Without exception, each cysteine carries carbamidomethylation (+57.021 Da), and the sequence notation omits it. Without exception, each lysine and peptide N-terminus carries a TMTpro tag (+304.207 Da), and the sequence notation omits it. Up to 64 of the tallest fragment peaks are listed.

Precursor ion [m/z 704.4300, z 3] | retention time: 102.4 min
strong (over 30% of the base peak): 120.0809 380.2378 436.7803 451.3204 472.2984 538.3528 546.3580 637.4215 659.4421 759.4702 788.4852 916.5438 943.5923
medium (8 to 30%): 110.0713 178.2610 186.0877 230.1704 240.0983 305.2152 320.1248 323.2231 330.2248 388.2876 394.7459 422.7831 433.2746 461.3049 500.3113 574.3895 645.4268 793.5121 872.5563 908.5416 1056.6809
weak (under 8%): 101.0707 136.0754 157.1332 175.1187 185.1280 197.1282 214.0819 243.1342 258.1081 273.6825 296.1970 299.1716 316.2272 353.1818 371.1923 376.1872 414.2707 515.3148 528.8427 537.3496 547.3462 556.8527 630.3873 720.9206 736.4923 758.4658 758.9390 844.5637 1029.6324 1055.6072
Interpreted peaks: 451.32 (y1), 538.35 (y2), 637.42 (y3), 736.49 (y4), 793.51 (y5), 908.54 (y6), 1055.61 (y7), 461.30 (b2), 574.39 (b3), 645.43 (b4), 759.47 (b5), 872.56 (b6), 943.59 (b7), 1056.68 (b8), 844.56 (a6), 157.13 (int(IA-CO)), 185.13 (int(IA)), 186.09 (int(AN)), 299.17 (int(IAN)), 320.12 (int(FDG)), 371.19 (int(DGVV)), 376.19 (int(LFD)), 120.08 (Imm-F), 305.22 (tag ion)
Possible peptides:
1) GVIANIALFDGVVSK (confidence 0.99)
Monoisotopic mass: 2110.2647 Da; Bond coverage: 13 of 14; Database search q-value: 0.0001; Order not shown by the fragments: G1-V2

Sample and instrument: Source organism: Mus musculus. Conditions of this sample: material: heart. Digestion of the proteins employed trypsin. Instrument: Orbitrap Fusion Lumos, HCD.